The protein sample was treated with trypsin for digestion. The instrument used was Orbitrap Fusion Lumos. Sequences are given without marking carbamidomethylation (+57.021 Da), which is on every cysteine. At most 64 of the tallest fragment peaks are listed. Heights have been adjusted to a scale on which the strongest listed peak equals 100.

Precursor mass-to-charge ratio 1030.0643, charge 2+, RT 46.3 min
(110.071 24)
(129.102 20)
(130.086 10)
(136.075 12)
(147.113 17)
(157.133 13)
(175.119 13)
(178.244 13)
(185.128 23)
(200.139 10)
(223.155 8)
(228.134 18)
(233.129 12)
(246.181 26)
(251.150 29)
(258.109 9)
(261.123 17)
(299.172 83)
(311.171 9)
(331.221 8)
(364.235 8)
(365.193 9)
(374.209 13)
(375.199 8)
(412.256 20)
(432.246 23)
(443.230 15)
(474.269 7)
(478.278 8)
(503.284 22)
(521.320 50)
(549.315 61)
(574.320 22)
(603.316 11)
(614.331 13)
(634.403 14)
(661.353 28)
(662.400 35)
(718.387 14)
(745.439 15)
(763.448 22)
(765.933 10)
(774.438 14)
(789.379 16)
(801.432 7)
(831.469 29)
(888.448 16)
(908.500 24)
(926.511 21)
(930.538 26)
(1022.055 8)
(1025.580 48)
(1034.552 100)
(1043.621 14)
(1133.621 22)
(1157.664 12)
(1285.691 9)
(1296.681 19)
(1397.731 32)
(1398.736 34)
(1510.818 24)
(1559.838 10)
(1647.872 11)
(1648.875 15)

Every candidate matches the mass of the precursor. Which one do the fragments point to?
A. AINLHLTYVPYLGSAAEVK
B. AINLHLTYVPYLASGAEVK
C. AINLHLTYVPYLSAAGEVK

AINLHLTYVPYLSAAGEVK, option C.

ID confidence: high
Identified fragments:
m/z 110.071: Imm-H
m/z 129.102: y1-H2O
m/z 130.086: y1-NH3
m/z 136.075: Imm-Y
m/z 147.113: y1
m/z 157.133: a2
m/z 185.128: b2
m/z 200.139: int IN-CO
m/z 223.155: int LH-CO
m/z 228.134: int IN
m/z 233.129: int PY-CO
m/z 246.181: y2
m/z 251.150: int LH
m/z 258.109: int AGE
m/z 261.123: int PY
m/z 299.172: b3
m/z 364.235: int LHL
m/z 365.193: int NLH
m/z 374.209: int PYL
m/z 412.256: b4
m/z 432.246: y4
m/z 478.278: int INLH
m/z 503.284: y5
m/z 521.320: a5
m/z 549.315: b5
m/z 574.320: y6
m/z 603.316: int PYLSAA
m/z 634.403: a6
m/z 661.353: y7
m/z 662.400: b6
m/z 745.439: b7-H2O
m/z 763.448: b7
m/z 774.438: y8
m/z 908.500: b8-H2O
m/z 926.511: b8
m/z 1025.580: b9
m/z 1034.552: y10
m/z 1133.621: y11
m/z 1285.691: b11
m/z 1296.681: y12
m/z 1397.731: y13
m/z 1398.736: y13 M+1
m/z 1510.818: y14
m/z 1647.872: y15
m/z 1648.875: y15 M+1